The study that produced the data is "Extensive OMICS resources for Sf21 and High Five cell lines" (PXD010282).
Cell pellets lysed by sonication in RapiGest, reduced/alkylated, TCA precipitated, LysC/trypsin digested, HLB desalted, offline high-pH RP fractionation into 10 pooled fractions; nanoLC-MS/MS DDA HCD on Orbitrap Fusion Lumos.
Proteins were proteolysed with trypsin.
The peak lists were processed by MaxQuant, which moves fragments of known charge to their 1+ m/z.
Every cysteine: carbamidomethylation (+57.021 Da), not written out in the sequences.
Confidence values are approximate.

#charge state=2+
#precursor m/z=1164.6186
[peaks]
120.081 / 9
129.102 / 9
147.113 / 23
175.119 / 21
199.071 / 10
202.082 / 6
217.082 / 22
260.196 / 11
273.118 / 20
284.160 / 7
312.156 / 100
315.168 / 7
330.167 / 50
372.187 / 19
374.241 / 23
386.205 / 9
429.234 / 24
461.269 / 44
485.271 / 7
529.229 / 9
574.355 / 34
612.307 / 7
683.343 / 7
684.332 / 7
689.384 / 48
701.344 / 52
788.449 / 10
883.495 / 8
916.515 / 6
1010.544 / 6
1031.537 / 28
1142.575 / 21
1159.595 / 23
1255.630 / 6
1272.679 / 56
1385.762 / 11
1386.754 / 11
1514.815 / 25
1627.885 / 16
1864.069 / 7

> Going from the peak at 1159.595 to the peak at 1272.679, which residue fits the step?
The interval measures 113.084 and matches leucine or isoleucine (L/I), residue mass 113.084.

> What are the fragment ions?
129.102	y(1)-H2O
147.113	y(1)
199.071	b(2)-H2O
202.082	SN internal
217.082	b(2)
260.196	y(2)
273.118	SNA internal
312.156	b(3)-H2O
315.168	LSN internal
330.167	b(3)
372.187	VSNA internal
374.241	y(3)
386.205	SNAI internal
429.234	b(4)
461.269	y(4)
574.355	y(5)
612.307	b(6)-H2O
683.343	b(7)-H2O
689.384	y(6)
701.344	b(7)
788.449	y(7)
916.515	y(8)
1031.537	y(9)
1142.575	y(10)-NH3
1159.595	y(10)
1272.679	y(11)
1385.762	y(12)
1386.754	y(12) isotope
1514.815	y(13)
1627.885	y(14)

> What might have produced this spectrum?
DTIVSNAIELLQDQVDLSNLK
Reliability: almost certain

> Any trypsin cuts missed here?
Missed cleavages: none.

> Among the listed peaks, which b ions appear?
b2, b3, b4 and b7.